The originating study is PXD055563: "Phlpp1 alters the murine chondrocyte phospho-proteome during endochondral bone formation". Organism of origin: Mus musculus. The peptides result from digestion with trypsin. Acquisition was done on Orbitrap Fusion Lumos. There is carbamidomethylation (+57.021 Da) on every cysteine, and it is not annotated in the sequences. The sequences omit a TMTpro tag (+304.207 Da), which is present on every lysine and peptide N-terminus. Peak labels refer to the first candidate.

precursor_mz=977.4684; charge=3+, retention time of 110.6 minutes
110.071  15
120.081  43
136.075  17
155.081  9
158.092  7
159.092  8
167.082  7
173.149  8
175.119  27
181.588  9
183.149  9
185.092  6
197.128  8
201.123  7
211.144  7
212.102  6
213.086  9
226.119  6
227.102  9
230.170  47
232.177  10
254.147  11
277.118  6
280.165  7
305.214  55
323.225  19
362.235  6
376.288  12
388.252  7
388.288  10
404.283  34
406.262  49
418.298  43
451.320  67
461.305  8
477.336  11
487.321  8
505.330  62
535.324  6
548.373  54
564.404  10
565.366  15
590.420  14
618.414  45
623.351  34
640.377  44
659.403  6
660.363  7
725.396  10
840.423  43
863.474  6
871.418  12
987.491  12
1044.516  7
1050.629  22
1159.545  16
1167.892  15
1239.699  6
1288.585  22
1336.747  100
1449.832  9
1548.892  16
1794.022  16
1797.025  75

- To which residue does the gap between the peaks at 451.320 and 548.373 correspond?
  The gap equals 97.053 and corresponds to proline (P), which has a residue mass of 97.053.

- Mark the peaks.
  y1	451.320
y2	548.373
y5	863.474
b1	418.298
b2	565.366
b3	725.396
b4	840.423
b5	987.491
b6	1044.516
b7	1159.545
b8	1288.585
y3-H2O	659.403
imm. F	120.081
tag ion	305.214

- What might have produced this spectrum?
  LFCDFGDEFEVSDTTGEEPK [99%]

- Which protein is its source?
  Ubiquitin-like modifier-activating enzyme 6 (Uba6, Q8C7R4), residues 195 to 214.

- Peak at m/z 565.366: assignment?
  The signal at m/z 565.366 corresponds to b2, namely the first 2 residues (LF), charge 1+.

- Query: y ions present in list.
  y1, y2 and y5.